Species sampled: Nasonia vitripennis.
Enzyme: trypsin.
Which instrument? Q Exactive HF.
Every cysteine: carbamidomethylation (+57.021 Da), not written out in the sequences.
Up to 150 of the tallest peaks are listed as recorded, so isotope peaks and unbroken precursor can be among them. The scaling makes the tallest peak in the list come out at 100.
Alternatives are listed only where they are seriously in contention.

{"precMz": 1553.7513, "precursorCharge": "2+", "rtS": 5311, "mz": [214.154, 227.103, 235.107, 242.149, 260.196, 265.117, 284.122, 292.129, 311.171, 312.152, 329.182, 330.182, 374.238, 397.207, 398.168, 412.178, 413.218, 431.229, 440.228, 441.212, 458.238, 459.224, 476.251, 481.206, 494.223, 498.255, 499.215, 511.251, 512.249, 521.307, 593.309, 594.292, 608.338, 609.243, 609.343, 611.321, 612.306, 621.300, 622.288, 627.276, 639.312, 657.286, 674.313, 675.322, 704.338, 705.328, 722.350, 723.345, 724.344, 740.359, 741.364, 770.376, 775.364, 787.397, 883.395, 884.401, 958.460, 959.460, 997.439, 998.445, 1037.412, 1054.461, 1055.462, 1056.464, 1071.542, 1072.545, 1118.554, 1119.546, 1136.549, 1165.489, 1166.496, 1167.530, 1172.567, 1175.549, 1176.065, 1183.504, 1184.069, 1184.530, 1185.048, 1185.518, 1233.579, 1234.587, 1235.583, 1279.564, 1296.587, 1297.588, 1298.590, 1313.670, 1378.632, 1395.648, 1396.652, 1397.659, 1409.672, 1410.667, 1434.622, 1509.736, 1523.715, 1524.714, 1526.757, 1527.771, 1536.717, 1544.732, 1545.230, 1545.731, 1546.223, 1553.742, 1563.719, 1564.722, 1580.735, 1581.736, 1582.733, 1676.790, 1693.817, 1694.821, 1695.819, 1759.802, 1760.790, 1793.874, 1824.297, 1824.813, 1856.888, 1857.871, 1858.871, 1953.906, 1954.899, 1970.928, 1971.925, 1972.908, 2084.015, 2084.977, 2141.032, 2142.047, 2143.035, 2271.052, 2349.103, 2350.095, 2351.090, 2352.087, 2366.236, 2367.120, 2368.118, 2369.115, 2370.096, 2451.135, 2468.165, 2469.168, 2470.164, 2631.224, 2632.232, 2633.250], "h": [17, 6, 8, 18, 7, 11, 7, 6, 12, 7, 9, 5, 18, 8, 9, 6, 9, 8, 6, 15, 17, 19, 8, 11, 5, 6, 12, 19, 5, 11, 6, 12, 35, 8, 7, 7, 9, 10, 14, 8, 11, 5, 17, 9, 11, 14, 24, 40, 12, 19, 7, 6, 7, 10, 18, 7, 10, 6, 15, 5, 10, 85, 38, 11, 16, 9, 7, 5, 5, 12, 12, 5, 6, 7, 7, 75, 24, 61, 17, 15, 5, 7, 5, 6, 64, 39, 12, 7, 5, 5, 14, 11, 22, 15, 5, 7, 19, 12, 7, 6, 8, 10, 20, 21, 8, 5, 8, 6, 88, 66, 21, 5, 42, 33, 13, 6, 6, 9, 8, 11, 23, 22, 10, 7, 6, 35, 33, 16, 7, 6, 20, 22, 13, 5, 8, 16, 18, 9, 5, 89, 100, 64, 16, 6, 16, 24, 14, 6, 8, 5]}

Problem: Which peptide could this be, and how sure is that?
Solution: QISFYTPEGLNYLGNIIEGNCDSFNIK (prob. 99%)

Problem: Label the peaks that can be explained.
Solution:
214.154	a2
227.103	internal PE
235.107	internal SF
242.149	b2
260.196	y2
265.117	internal YT
284.122	internal PEG
311.171	b3-H2O
312.152	b3-NH3
329.182	b3
374.238	y3
397.207	internal PEGL
398.168	internal SFY
458.238	b4-H2O
459.224	b4-NH3
476.251	b4
499.215	internal SFYT
511.251	internal ISFY
521.307	y4
608.338	y5
609.343	y5 13C
611.321	a5
621.300	b5-H2O
622.288	b5-NH3
639.312	b5
674.313	internal PEGLNY
675.322	internal PEGLNY 13C
722.350	b6-H2O
740.359	b6
741.364	b6 13C
883.395	y7
884.401	y7 13C
997.439	y8
998.445	y8 13C
1054.461	y9
1055.462	y9 13C
1056.464	y9 13C2
1118.554	b10-H2O
1136.549	b10
1165.489	y10-H2O
1166.496	y10-H2O 13C
1175.549	y21-NH3++
1183.504	y10
1184.069	y21++
1233.579	b11-NH3
1234.587	y22++
1279.564	y11-NH3
1296.587	y11
1297.588	y11 13C
1298.590	y11 13C2
1395.648	b12-H2O
1396.652	b12-NH3
1397.659	b12-NH3 13C
1409.672	y12
1410.667	y12 13C
1509.736	b13-NH3
1523.715	y13
1524.714	y13 13C
1526.757	b13
1527.771	b13 13C
1544.732	p-H2O++
1545.230	p-H2O++ 13C
1545.731	p-H2O++ 13C2
1546.223	p-H2O++ 13C3
1553.742	p++
1563.719	y14-NH3
1564.722	y14-NH3 13C
1580.735	y14
1581.736	y14 13C
1582.733	y14 13C2
1676.790	y15-NH3
1693.817	y15
1694.821	y15 13C
1695.819	y15 13C2
1793.874	b16-NH3
1856.888	y16
1953.906	y17-NH3
1954.899	y17-NH3 13C
1970.928	y17
1971.925	y17 13C
2084.015	y18
2141.032	y19
2142.047	y19 13C
2143.035	y19 13C2
2349.103	y21-H2O
2350.095	y21-NH3
2351.090	y21-NH3 13C
2352.087	y21-NH3 13C2
2367.120	y21
2368.118	y21 13C
2369.115	y21 13C2
2451.135	y22-NH3
2468.165	y22
2469.168	y22 13C
2470.164	y22 13C2
2631.224	y23
2632.232	y23 13C
2633.250	y23 13C2

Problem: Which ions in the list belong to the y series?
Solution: y2, y3, y4, y5, y7, y8, y9, y10, y11, y12, y13, y14, y15, y16, y17, y18, y19, y21, y22 and y23.

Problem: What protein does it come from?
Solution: Uncharacterized protein (100118531, A0A7M6UVR8), residues 362 to 388; number of other genes with the same peptide: 1.